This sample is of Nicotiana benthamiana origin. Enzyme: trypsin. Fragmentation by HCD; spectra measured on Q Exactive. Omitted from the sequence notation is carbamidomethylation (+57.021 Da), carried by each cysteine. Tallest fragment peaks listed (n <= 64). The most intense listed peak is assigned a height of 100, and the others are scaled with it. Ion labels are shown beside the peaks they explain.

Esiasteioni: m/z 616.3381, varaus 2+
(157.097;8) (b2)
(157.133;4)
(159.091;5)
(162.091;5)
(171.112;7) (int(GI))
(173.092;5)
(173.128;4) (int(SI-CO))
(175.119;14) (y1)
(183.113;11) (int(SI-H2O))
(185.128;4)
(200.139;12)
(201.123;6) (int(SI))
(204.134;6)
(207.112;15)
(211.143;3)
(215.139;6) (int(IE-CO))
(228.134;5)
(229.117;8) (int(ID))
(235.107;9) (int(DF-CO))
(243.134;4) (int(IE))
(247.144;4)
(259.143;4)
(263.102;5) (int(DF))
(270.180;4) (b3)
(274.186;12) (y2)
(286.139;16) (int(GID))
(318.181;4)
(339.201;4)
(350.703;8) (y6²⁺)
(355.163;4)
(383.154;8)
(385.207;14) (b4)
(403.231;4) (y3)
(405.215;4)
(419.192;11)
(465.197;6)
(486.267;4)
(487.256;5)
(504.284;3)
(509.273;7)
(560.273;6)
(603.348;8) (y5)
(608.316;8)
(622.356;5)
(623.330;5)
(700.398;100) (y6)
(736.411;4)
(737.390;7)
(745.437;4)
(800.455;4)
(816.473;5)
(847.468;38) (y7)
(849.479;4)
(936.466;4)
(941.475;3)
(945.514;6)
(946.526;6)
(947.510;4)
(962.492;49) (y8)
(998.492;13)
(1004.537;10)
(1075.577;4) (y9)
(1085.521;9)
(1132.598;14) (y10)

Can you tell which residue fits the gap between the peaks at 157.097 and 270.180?
A residue mass of 113.084, that of leucine or isoleucine (L/I), matches the observed gap of 113.083.

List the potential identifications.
{"VGIDFPSIEVR": "99%"}

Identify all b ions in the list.
b2, b3 and b4.

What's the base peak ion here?
For m/z 700.398, the assignment is y6: the last 6 residues (PSIEVR), charge 1+.